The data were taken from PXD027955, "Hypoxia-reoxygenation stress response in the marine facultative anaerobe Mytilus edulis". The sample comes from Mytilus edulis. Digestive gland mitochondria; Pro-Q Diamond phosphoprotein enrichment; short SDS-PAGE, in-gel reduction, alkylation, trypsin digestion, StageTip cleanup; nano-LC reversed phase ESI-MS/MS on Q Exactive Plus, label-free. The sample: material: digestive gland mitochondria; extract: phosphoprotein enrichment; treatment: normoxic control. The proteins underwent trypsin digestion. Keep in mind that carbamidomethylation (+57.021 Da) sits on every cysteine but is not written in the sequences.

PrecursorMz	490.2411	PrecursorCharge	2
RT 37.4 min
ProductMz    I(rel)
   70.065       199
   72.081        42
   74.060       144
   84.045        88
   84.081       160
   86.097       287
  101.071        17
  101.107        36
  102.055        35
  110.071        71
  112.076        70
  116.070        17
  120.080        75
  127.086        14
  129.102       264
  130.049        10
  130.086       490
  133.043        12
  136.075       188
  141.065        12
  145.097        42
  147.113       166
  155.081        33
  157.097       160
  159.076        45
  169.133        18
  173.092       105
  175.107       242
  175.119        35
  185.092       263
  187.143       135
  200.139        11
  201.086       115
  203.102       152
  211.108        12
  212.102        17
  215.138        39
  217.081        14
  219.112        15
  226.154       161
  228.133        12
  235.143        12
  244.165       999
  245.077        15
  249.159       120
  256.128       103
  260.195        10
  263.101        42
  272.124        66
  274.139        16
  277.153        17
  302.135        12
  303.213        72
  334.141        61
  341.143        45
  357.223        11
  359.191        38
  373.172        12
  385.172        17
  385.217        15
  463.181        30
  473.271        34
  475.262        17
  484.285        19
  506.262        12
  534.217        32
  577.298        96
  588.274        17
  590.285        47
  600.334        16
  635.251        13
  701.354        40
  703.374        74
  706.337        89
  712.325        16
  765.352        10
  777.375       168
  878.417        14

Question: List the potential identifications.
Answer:
  TTAEAFDPK - 0.99

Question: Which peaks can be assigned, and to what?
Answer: 244.165 -> y2, 130.086 -> y1-NH3, 129.102 -> y1-H2O, 185.092 -> b2-H2O, 175.107 -> a2, 70.065 -> Imm-P, 777.375 -> y7, 147.113 -> y1, 226.154 -> y2-H2O, 84.081 -> Imm-K-NH3, 203.102 -> b2, 74.060 -> a1, 201.086 -> internal AE, 173.092 -> internal TA, 256.128 -> b3-H2O, 577.298 -> y5, 706.337 -> y6, 84.045 -> Imm-E-H2O, 120.080 -> Imm-F, 272.124 -> internal AEA, 334.141 -> internal AFD, 145.097 -> internal TA-CO, 263.101 -> internal FD, 359.191 -> y3, 101.107 -> Imm-K, 102.055 -> Imm-E, 155.081 -> internal TA-H2O, 463.181 -> internal EAFD, 385.172 -> b4-H2O, 274.139 -> b3, 219.112 -> internal AF, 878.417 -> y8, 506.262 -> y4, 373.172 -> internal TAEA, 302.135 -> internal TAE

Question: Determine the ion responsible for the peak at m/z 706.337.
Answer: The m/z 706.337 peak is y6, meaning the last 6 residues (EAFDPK), charge 1+.

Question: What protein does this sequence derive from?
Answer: Sulfide:quinone oxidoreductase, mitochondrial (MEDL_41493, A0A8S3TB07), residues 102 to 110 (shared; other genes: 1).

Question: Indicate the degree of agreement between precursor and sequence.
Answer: Theoretical m/z 490.2402; mass error +1.9 ppm.